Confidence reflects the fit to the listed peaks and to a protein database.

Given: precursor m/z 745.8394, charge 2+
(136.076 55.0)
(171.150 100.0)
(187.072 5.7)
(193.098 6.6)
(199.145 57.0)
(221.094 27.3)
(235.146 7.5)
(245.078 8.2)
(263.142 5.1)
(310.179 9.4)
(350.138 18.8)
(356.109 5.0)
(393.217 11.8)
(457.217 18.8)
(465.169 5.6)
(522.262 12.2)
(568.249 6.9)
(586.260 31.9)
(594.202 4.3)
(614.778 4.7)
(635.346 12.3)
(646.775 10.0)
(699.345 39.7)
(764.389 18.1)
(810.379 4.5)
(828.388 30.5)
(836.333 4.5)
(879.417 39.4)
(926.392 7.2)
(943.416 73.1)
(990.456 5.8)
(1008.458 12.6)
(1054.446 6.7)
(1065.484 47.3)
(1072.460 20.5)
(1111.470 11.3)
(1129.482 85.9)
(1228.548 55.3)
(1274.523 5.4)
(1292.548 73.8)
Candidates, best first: {"VVYGEN(+0.98)EIEM(+15.99)YK": "99%"}
PTMs: deamidation on N6 and oxidation on M10; Chemical formula: C66H99N13O24S; Precursor error: -0.3 ppm; Share of listed intensity explained: 97%; Bonds covered: 9 of 11; Protein: Vitellogenin-6 (vit-6, P18948); Location: 1399-1410; Residues the ladder does not order: Y11-K12
Annotation: 136.076 is imm(Y); 171.150 is a2+; 187.072 is GE internal; 193.098 is YG-CO internal; 199.145 is b2+; 221.094 is YG internal; 235.146 is VY-CO internal; 245.078 is EN(+0.98) internal; 263.142 is VY internal; 310.179 is y2+; 350.138 is YGE internal; 393.217 is y3-CH4SO+; 457.217 is y3+; 465.169 is YGEN(+0.98) internal; 522.262 is y4-CH4SO+; 568.249 is y4-H2O+; 586.260 is y4+; 614.778 is y10-CH4SO++; 635.346 is y5-CH4SO+; 646.775 is y10++; 699.345 is y5+; 764.389 is y6-CH4SO+; 810.379 is y6-H2O+; 828.388 is y6+; 879.417 is y7-CH4SO+; 926.392 is y7-NH3+; 943.416 is y7+; 1008.458 is y8-CH4SO+; 1054.446 is y8-H2O+; 1065.484 is y9-CH4SO+; 1072.460 is y8+; 1111.470 is y9-H2O+; 1129.482 is y9+; 1228.548 is y10-CH4SO+; 1292.548 is y10+

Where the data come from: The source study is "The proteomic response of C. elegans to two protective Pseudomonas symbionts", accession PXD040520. Organism(s): Caenorhabditis elegans. Sample details: material: whole body; genotype: wild type; treatment: Pseudomonas lurida MYb11; time: 12 h post L4 (young adult); medium: peptone-free medium plates. The digestion used trypsin. Spectra were recorded on Orbitrap Fusion Lumos using HCD fragmentation.